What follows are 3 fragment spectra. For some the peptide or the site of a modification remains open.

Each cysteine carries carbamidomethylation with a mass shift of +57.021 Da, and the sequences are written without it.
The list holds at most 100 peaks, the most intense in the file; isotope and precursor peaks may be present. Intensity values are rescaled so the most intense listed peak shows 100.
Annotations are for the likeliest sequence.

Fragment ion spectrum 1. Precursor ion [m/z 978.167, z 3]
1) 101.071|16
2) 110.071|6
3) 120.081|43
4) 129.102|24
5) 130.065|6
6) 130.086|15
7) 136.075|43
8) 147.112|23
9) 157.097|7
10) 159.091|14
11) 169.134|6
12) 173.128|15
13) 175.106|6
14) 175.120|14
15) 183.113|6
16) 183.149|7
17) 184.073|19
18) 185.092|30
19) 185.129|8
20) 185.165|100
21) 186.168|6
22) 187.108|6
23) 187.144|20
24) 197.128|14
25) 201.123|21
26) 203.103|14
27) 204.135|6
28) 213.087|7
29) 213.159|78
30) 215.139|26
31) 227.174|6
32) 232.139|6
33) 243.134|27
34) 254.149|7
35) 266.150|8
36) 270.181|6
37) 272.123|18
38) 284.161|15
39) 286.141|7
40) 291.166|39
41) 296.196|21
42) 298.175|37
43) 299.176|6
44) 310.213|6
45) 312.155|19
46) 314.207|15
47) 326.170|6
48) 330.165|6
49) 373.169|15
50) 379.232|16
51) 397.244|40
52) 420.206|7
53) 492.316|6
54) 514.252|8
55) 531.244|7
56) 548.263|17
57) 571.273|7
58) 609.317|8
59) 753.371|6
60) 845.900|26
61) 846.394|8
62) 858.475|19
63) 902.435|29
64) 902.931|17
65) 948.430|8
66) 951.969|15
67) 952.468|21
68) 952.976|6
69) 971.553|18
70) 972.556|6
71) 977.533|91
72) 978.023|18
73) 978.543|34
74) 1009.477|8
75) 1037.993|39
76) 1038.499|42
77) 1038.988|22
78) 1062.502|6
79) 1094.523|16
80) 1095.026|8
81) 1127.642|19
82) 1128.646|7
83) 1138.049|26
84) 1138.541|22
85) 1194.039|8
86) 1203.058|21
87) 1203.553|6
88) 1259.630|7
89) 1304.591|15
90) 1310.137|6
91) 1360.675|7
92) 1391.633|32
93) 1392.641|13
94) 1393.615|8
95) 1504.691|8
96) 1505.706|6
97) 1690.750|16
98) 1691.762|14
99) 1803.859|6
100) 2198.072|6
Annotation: immonium Q 101.071; y1-H2O 129.102; y1-NH3 130.086; y1 147.112; int. VT-CO 173.128; int. TT-CO 175.106; int. VT-H2O 183.113; int. TT-H2O 185.092; a2 185.165; a2 isotope 186.168; y2-NH3 187.108; int. TL-CO 187.144; int. TL-H2O 197.128; int. VT 201.123; int. TT 203.103; y2 204.135; b2 213.159; int. TL 215.139; int. LE 243.134; int. VLG 270.181; int. GDV 272.123; int. LGD 286.141; y3 291.166; b3-H2O 296.196; int. LES-H2O 312.155; b3 314.207; int. LES 330.165; int. SLGD 373.169; b4-H2O 397.244; y4 420.206; y5-NH3 531.244; y5 548.263; y15^2+ 845.900; y15^2+ isotope 846.394; y16^2+ 902.435; y16^2+ isotope 902.931; y8 948.430; y17^2+ 951.969; y17^2+ isotope 952.468; y17^2+ 2nd isotope 952.976; y18^2+ 1009.477; y19^2+ 1037.993; y19^2+ isotope 1038.499; y20^2+ 1094.523; y20^2+ isotope 1095.026; y21^2+ 1138.049; y21^2+ isotope 1138.541; y11 1304.591; y12 1391.633; y12 isotope 1392.641; y16 1803.859
Interpretation: LVTTLESLGDVLGEISNEIREDQESGK via the M+1 peak
Chance of being right: 99%
Chemical formula: C123H207N33O49; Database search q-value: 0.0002; Protein: Ribosome biogenesis protein SLX9 (NCU00735, Q7SEE3)

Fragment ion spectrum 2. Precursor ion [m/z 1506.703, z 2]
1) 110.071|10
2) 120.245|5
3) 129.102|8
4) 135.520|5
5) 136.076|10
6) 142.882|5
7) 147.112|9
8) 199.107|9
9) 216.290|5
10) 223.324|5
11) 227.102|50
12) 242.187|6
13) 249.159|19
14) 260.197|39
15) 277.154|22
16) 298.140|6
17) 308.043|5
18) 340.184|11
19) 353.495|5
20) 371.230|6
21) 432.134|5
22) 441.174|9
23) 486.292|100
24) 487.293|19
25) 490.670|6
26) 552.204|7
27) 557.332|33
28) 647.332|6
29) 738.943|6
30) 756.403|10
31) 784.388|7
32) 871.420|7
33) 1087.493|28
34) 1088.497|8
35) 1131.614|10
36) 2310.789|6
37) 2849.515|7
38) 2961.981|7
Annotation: immonium H 110.071; y1-H2O 129.102; immonium Y 136.076; y1 147.112; int. PE-CO 199.107; int. PE 227.102; y2-H2O 242.187; a2 249.159; y2 260.197; b2 277.154; int. APE 298.140; int. PEI 340.184; y3-H2O 371.230; int. HSTD 441.174; y4 486.292; y4 isotope 487.293; y5 557.332; b5 647.332; a6 756.403; b6 784.388; b7 871.420; b9 1087.493; b9 isotope 1088.497; y10 1131.614
Interpretation: LYIEQHSTDPATYDMDAQDFLAPEIK via the M+1 peak
Chance of being right: 90%
Chemical formula: C134H199N31O46S; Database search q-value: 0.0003; Protein: Phosphoglucomutase (NCU10058, Q7SCJ9)

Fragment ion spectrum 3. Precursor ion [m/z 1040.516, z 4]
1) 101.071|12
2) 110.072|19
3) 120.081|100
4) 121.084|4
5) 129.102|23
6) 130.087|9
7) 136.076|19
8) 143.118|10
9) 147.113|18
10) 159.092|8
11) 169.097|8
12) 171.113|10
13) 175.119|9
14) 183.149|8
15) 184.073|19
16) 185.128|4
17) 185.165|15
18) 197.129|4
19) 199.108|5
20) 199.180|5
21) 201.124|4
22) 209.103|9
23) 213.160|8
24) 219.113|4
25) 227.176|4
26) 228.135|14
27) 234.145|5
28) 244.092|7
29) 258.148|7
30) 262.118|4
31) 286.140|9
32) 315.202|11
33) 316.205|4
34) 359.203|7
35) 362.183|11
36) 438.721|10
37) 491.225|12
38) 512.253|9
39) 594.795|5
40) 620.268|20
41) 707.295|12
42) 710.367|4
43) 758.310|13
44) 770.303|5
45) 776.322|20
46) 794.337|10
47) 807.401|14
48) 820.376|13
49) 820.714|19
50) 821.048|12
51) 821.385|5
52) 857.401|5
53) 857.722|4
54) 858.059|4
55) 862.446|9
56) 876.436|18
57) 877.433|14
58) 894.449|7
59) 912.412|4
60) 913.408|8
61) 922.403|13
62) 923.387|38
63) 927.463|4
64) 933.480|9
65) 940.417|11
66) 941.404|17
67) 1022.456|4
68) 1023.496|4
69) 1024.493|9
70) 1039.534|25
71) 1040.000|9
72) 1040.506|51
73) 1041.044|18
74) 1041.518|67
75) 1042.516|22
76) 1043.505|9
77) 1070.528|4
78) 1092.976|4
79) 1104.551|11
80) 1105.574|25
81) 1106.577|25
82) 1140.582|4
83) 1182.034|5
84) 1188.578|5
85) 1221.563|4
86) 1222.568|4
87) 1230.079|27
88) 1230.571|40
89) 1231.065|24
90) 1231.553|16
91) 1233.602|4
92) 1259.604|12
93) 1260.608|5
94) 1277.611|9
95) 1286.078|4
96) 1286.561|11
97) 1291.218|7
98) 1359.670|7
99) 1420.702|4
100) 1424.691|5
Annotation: immonium Q 101.071; immonium H 110.072; immonium F 120.081; immonium F isotope 121.084; y1-H2O 129.102; y1-NH3 130.087; immonium Y 136.076; y1 147.113; immonium W 159.092; a2 185.165; b2 213.160; y2-H2O 258.148; y21^3+ 820.376; y21^3+ isotope 820.714; y21^3+ 2nd isotope 821.048; y21^3+ 3rd isotope 821.385; y7 862.446; y8 933.480; precursor^4+ 1040.000; y9 1070.528; y21^2+ 1230.079; y21^2+ isotope 1230.571; y21^2+ 2nd isotope 1231.065; y10 1233.602
Interpretation: VIPPAWNQLSFFAVQPGESFHDVEEVYHASKEELEK via the M+2 peak
Chance of being right: 75%
Other candidates: VIPPAWN[Deamidated]QLSFFAVQPGESFHDVEEVYHASKEELEK via the M+1 peak (10%)
Deamidation and a 13C precursor both add about 1 Da.
Protein: uS12 prolyl 3,4-dihydroxylase (NCU00520, Q7SCL7)

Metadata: The material is from Neurospora crassa. Sample conditions: strain: FGSC 2489; genotype: wild type; medium: Vogel's salts, pre-grown on 2% sucrose; treatment: glucomannodextrins; dose: 2 mM; time: 2 minute. Digestion: trypsin. Instrument for these spectra: Q Exactive.